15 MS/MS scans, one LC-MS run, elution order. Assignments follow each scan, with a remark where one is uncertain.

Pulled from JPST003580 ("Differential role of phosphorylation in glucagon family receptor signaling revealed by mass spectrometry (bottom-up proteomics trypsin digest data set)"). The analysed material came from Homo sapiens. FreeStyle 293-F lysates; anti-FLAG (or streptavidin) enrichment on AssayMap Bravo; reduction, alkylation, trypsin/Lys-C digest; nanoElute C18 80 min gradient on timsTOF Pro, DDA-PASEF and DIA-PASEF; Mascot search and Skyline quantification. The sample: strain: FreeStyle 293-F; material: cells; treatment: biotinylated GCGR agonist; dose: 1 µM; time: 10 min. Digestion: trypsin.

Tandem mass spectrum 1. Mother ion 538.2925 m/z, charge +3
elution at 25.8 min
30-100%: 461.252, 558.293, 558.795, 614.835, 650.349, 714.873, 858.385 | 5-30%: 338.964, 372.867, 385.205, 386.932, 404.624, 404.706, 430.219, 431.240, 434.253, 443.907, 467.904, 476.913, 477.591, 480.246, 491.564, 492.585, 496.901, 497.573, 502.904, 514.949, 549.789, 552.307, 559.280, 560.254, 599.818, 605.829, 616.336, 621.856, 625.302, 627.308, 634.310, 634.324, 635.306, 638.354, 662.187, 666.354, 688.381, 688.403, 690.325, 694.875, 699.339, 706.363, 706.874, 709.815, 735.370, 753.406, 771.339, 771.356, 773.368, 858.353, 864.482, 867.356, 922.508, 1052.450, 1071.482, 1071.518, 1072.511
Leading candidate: AIEALH(cam)GHELRPGR, 0.30; or AIEALHGH(cam)ELRPGR, 0.05
Matched peaks (first sequence):
385.205,b4
461.252,y8++
558.293,y9++
605.829,y10-H2O++
614.835,y10++
634.324,b11-NH3++
650.349,y11++
706.363,y12-NH3++
714.873,y12++
864.482,y7

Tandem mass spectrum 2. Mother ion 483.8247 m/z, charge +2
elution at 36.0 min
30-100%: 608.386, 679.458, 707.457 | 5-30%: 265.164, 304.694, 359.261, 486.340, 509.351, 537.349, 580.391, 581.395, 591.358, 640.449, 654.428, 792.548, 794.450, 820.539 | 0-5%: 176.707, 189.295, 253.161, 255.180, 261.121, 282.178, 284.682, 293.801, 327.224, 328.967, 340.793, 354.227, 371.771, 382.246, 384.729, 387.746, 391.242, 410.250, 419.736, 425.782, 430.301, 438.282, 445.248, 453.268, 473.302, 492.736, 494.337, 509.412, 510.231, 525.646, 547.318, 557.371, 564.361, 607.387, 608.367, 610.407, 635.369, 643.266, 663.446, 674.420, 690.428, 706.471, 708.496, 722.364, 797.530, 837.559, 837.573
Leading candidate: (cam)-LRPIAVIK, 0.55
Matched peaks:
282.178,int(PIA)
304.694,b5++
354.227,b6++
359.261,y3
430.301,y4
438.282,int(RPIA)
509.351,a4
537.349,b4
580.391,a5
591.358,b5-NH3
608.386,b5
640.449,y6
679.458,a6
690.428,b6-NH3
707.457,b6
820.539,b7

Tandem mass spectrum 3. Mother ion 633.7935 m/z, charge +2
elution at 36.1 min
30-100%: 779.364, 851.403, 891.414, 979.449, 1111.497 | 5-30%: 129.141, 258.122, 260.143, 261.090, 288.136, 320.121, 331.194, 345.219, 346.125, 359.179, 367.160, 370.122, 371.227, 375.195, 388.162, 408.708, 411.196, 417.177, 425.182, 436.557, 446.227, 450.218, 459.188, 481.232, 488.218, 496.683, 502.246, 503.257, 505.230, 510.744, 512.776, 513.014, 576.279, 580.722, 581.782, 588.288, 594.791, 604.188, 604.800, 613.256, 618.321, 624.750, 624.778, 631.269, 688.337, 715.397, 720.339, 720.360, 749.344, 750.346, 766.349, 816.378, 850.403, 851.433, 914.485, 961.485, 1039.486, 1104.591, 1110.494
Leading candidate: (cam)-VMEAFEQAER, 0.85
Modified residues: carbamidomethylation on the N-terminus
Formula: C53H83N15O19S
Calculated monoisotopic mass: 1265.5710 Da
Precursor mass error: +1.1 ppm
Matched intensity: 33%
Matched peaks:
260.143,a2
288.136,b2
375.195,y3
417.177,b3
481.232,y8-H2O++
488.218,b4
503.257,y4
624.778,p-H2O++
779.364,y6
850.403,y7
979.449,y8
1110.494,y9
1111.497,y9 isotope

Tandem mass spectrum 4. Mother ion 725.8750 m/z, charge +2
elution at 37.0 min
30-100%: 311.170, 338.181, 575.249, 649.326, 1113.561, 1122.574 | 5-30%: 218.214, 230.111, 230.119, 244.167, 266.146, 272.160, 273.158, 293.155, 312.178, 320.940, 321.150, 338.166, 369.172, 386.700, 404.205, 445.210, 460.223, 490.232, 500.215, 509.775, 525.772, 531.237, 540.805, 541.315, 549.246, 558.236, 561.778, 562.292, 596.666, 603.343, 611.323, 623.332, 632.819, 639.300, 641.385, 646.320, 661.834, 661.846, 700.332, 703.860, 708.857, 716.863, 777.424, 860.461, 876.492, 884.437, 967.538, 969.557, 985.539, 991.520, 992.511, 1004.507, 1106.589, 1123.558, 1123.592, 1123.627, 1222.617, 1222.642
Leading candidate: (cam)-ATVMDVKPVDYR, 0.85
Modified residues: carbamidomethylation on the N-terminus
Formula: C63H103N17O20S
Calculated monoisotopic mass: 1449.7286 Da
Precursor mass error: +4.7 ppm
Matched intensity: 56%
Matched peaks:
230.111,b2
311.170,b3-H2O
321.150,y2-NH3
338.181,y2
445.210,int(VMDV)
460.223,b4
561.778,y9++
575.249,b5
611.323,y10++
649.326,y5
661.846,y11++
716.863,p-H2O++
777.424,y6
876.492,y7
991.520,y8
1113.561,b10
1122.574,y9

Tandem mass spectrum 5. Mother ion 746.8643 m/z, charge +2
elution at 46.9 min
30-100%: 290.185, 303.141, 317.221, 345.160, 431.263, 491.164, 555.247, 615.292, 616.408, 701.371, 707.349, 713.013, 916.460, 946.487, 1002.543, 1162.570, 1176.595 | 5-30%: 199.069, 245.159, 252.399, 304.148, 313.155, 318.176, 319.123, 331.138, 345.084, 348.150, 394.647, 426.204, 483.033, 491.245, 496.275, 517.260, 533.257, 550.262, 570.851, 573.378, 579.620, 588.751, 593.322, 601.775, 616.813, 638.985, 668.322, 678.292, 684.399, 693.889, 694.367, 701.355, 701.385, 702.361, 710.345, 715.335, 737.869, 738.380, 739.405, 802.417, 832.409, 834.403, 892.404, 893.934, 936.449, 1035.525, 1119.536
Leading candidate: unidentified

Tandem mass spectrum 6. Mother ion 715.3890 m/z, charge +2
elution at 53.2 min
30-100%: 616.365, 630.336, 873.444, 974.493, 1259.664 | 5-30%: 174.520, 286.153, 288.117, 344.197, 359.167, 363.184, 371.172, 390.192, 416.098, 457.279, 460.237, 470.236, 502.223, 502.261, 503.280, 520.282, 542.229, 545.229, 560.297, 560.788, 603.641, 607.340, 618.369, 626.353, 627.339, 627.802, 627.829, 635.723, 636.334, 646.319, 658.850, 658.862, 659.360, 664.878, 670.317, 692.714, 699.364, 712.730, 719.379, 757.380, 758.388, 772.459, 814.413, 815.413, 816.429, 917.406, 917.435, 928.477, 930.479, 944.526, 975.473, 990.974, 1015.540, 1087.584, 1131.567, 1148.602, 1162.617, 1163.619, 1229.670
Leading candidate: no confident match

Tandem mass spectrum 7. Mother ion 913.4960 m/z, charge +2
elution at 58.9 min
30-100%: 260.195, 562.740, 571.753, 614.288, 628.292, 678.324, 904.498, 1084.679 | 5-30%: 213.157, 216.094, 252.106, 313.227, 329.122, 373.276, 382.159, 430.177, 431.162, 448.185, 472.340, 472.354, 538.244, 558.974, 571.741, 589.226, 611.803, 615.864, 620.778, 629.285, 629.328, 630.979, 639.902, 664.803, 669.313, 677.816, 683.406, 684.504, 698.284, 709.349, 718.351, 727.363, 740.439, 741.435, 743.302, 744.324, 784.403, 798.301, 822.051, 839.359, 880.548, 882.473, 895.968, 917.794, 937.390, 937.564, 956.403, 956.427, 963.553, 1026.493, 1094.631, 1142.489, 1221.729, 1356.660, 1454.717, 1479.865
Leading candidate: (cam)-GTMTTGHNVADLVVILK, 0.65
Matched peaks:
216.094,b2
260.195,y2
329.122,b3-H2O
373.276,y3
430.177,b4-H2O
448.185,b4
472.354,y4
562.740,b11-H2O++
571.753,b11++
628.292,b12++
669.313,b13-NH3++
677.816,b13++
684.504,y6
718.351,b14-H2O++
727.363,b14++
740.439,y14++
743.302,b7
839.359,b8-H2O
904.498,p-H2O++
956.427,b9
1142.489,b11
1479.865,y14

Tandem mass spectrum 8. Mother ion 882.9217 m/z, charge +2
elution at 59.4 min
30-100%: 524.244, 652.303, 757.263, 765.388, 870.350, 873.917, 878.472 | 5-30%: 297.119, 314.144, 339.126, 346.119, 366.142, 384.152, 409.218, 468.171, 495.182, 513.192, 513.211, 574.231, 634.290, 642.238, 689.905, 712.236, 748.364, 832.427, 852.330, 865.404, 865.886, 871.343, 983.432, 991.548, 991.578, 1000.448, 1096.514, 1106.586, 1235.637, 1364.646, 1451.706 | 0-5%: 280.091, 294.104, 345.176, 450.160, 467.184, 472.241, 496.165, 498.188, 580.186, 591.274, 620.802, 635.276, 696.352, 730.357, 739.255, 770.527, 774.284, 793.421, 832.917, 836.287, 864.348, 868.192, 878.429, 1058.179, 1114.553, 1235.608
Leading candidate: no peptide assigned

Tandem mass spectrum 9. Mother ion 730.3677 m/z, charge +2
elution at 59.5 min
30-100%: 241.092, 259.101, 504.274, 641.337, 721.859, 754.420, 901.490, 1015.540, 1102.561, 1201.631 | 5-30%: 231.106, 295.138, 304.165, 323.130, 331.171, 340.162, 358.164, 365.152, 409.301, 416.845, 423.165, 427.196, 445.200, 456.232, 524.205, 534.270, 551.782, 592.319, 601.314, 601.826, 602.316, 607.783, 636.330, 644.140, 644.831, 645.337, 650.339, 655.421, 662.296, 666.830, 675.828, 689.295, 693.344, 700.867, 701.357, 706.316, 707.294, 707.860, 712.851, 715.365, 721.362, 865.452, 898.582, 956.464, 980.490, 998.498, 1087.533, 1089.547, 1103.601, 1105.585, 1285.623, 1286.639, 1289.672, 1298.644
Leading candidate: (cam)-NSVSNFLHSLER, 0.80
Matched peaks:
231.106,a2
241.092,b2-H2O
259.101,b2
304.165,y2
340.162,b3-H2O
427.196,b4-H2O
445.200,b4
504.274,y4
551.782,y9++
592.319,y10-H2O++
601.314,y10++
636.330,y11-NH3++
641.337,y5
644.831,y11++
689.295,b6-NH3
706.316,b6
721.362,p-H2O++
721.859,p-NH3++
754.420,y6
901.490,y7
956.464,b8
998.498,y8-NH3
1015.540,y8
1102.561,y9
1201.631,y10
1285.623,b11

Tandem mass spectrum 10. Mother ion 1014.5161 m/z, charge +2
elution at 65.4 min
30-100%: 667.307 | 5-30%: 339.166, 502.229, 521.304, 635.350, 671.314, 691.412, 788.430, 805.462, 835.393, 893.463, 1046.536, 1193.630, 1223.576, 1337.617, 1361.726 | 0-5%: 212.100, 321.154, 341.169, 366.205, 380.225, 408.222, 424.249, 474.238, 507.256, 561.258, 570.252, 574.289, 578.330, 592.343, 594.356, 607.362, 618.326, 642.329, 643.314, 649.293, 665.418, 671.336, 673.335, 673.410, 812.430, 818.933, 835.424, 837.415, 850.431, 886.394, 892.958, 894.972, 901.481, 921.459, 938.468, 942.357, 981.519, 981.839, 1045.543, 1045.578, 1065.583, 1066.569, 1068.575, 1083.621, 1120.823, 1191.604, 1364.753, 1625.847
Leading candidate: AVPNPVINPYQPAPPSGYF, 0.90
Modified residues: none
Formula: C97H138N22O26
Calculated monoisotopic mass: 2027.0153 Da
Precursor mass error: +1.2 ppm
Matched intensity: 68%
Matched peaks:
339.166,int(PPSG)
408.222,int(VPNP)
502.229,int(PPSGY)
507.256,int(PAPPSG)
570.252,y5
578.330,b6
635.350,int(PNPVIN)
649.293,y6-H2O
667.307,y6
673.410,b7-H2O
691.412,b7
788.430,b8-NH3
805.462,b8
835.393,y8
1065.583,b10
1193.630,b11
1223.576,y11
1337.617,y12
1361.726,b13
1625.847,b16-NH3

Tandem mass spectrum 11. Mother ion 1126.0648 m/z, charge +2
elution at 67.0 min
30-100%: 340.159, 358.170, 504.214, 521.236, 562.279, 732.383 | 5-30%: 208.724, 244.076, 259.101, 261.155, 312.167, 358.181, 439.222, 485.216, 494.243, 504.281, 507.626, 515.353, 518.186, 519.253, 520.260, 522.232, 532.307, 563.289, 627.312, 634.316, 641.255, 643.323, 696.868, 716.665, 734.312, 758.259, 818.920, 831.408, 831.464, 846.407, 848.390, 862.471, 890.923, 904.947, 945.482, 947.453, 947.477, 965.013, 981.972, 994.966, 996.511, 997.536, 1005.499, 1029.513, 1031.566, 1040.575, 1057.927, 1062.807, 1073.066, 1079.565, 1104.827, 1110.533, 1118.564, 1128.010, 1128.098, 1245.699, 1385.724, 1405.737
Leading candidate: (cam)-GGSVYPDIC(cam)TISLVAVSDVNK, 0.75
Matched peaks:
259.101,b3
261.155,y2
340.159,b4-H2O
358.170,b4
521.236,b5
562.279,y5
732.383,y7
831.464,y8
846.407,b8
947.477,y17++
1031.566,y10
1245.699,y12
1405.737,y13

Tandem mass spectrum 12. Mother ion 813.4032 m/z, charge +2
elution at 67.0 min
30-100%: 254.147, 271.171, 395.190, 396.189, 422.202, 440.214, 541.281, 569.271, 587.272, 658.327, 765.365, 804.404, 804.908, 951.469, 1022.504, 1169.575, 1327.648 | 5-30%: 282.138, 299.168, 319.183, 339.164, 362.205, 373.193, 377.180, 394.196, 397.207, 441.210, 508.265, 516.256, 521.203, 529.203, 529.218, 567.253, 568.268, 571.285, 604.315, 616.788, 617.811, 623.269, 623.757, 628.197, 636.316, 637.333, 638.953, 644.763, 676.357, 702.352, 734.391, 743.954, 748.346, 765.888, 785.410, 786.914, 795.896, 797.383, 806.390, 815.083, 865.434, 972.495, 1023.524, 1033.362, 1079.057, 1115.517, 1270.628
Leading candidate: (cam)-QIGTFASVEQFWR, 0.30
Matched peaks:
299.168,b2
339.164,b3-NH3
377.180,int(GTFA)
440.214,b4-NH3
508.265,y3
587.272,b5-NH3
604.315,b5
636.316,y4
658.327,b6-NH3
748.346,y5-NH3
765.365,y5
804.404,p-H2O++
804.908,p-NH3++
951.469,y7
972.495,b9-H2O
1022.504,y8
1169.575,y9
1270.628,y10
1327.648,y11

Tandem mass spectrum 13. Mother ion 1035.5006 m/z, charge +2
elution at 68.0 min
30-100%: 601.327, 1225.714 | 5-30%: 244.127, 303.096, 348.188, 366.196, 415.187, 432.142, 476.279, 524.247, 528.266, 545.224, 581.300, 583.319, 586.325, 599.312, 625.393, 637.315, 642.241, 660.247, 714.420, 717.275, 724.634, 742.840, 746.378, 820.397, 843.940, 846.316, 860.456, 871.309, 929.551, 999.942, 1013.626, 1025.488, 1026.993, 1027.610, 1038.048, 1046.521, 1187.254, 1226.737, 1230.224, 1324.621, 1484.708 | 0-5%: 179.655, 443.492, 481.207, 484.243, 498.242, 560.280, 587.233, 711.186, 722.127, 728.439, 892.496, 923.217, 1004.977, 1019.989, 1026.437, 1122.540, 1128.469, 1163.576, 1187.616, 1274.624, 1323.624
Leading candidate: (cam)-SVNGLAFYDWDNTELIR, 0.35
Matched peaks:
244.127,b2
415.187,b4
528.266,b5
581.300,b6-H2O
599.312,b6
746.378,b7
860.456,y7
1026.993,p-NH3++
1046.521,y8
1324.621,y10

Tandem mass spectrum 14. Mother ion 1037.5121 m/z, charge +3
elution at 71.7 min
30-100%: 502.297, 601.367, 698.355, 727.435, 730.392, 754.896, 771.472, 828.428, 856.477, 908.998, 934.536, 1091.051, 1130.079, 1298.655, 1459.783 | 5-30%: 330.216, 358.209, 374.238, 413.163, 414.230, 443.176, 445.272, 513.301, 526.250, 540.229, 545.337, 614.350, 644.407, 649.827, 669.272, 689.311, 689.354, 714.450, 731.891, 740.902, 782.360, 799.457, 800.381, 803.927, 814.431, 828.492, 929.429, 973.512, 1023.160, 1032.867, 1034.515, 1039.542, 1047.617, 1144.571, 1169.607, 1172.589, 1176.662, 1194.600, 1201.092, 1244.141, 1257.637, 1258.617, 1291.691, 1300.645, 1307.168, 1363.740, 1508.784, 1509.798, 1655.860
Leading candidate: no reliable match

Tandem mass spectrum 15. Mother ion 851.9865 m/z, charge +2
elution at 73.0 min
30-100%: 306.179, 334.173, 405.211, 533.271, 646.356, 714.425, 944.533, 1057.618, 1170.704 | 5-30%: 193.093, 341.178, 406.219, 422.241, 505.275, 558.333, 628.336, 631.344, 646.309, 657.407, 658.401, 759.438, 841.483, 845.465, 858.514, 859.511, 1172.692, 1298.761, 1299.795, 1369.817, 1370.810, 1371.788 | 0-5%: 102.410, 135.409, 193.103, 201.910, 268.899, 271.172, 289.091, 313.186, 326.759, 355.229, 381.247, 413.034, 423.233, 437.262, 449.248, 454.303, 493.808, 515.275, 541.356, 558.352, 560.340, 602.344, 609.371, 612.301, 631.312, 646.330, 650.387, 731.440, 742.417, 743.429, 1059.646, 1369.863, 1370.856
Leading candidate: (cam)-YLAQIIVMGVQVVGR, 0.75
Matched peaks:
306.179,a2
313.186,int(LAQ)
334.173,b2
405.211,b3
423.233,y8++
454.303,int(QIIV)
505.275,a4
533.271,b4
558.333,y5
646.356,b5
657.407,y6
714.425,y7
731.440,a6
742.417,b6-NH3
759.438,b6
841.483,b7-NH3
845.465,y8
858.514,b7
944.533,y9
1057.618,y10
1170.704,y11
1298.761,y12